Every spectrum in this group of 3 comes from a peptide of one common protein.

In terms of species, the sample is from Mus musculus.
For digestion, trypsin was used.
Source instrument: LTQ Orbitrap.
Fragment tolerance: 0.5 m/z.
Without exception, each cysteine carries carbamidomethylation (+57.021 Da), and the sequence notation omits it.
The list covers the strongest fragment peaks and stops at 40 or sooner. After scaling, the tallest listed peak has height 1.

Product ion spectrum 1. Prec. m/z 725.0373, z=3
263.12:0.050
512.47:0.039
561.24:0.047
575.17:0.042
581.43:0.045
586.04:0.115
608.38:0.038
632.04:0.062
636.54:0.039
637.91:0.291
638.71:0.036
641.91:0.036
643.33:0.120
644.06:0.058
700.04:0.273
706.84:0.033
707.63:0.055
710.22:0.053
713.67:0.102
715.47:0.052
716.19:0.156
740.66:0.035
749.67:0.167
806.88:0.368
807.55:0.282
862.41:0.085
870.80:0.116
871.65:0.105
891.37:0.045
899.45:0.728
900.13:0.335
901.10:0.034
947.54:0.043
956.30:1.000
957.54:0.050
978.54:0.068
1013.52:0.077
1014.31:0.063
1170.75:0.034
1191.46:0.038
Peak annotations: 263.12 is b2+; 512.47 is y9++; 561.24 is b5+; 586.04 is y10++; 637.91 is y17+++; 643.33 is y11++; 700.04 is y12++; 749.67 is y13++; 806.88 is y14++; 862.41 is y15-NH3++ or y15-H2O++; 870.80 is y15++; 899.45 is y16++; 956.30 is y17++; 1013.52 is y18++; 1170.75 is y10+
What it could be:
1. FDLGQDVIDFTGHSLALYR[+6.0201], 99%

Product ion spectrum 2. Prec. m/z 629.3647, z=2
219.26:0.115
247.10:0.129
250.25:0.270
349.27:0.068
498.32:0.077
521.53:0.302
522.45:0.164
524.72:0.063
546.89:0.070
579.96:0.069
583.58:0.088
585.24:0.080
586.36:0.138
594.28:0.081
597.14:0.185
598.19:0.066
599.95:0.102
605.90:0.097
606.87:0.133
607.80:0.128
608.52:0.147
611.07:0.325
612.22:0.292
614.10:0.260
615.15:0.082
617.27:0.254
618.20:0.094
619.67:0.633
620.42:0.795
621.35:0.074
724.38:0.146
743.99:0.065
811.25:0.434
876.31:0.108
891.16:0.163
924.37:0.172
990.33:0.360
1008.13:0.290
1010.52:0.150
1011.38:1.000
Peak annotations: 247.10 is b2+; 250.25 is y2+; 349.27 is y3+; 546.89 is y10-H2O++; 620.42 is precursor-H2O++; 724.38 is y6+; 743.99 is b7-H2O+; 811.25 is y7+; 891.16 is b8-H2O+; 924.37 is y8+; 990.33 is b9-H2O+; 1008.13 is b9+; 1011.38 is y9+
What it could be:
1. FVSISDLFVPK[+6.0201], 99%

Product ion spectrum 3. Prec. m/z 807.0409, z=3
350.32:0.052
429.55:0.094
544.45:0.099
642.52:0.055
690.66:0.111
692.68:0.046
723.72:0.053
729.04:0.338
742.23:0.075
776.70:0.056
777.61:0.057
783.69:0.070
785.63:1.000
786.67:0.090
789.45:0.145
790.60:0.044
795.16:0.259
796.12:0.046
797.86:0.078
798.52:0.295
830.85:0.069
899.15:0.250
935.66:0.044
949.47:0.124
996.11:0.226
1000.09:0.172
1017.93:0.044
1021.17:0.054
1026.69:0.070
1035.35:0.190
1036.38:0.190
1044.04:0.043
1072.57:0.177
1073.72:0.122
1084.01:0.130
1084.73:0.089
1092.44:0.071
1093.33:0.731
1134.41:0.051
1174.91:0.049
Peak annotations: 350.32 is b3+; 429.55 is y3+; 544.45 is y4+; 692.68 is y11++; 729.04 is y18+++; 783.69 is y19+++; 830.85 is y13++; 899.15 is y14++; 949.47 is y15++; 996.11 is b17++; 1000.09 is y16++; 1026.69 is y17-H2O++; 1093.33 is y18++; 1134.41 is b19++; 1174.91 is y19++
What it could be:
1. AYDATTHFETTCDDIK[+6.0201]DIYK[+6.0201], 99%

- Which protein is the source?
  Rab GDP dissociation inhibitor beta (Gdi2, Q61598).

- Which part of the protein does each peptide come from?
  FDLGQDVIDFTGHSLALYR (175-193), FVSISDLFVPK (380-390), AYDATTHFETTCDDIKDIYK (403-422).

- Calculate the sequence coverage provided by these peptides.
  The peptides include 50 of the 445 residues of the protein (11%).